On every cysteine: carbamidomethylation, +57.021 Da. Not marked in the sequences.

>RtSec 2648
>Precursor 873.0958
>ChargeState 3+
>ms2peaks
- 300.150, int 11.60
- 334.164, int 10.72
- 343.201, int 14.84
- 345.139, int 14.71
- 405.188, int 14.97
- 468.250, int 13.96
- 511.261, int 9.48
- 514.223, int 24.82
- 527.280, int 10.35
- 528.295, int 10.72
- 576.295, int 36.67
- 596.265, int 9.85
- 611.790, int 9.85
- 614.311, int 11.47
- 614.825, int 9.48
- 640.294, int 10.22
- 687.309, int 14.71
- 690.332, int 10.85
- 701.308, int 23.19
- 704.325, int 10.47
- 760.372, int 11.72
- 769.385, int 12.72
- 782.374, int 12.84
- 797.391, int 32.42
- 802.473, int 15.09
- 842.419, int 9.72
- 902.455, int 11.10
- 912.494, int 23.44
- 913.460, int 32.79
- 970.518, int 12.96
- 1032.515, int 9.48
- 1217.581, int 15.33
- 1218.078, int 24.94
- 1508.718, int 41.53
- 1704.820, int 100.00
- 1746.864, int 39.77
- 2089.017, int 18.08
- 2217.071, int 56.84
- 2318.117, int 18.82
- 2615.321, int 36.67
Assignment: LADTGADGLVPVSSLGQEFFVHDDK
Confidence: 90%
Modified residues: none
Calculated mass: 2616.2708 Da
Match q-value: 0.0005
From protein: Ribonuclease R (rnr, A0A0H3CAS2)
Residues: 659-683
Taxon: Caulobacter vibrioides
Peak assignments: 514.223 is y4, 760.372 is y6 +FV, 1508.718 is y13, 1704.820 is y15 +PV, 902.455 is y16^2 +V, 2089.017 is y19 +DGL, 2217.071 is y21 +GA, 2318.117 is y22 +T, 300.150 is b3 +LAD, 701.308 is b8, 913.460 is b10 +LV, 596.265 is y5-17, 345.139 is ADTG internal

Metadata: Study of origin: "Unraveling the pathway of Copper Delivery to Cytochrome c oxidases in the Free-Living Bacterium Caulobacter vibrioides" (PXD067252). Species: Caulobacter vibrioides NA1000. Sample details: strain: NA1000; material: whole cells. Proteolytic enzyme: trypsin. The peptides were measured on timsTOF Pro.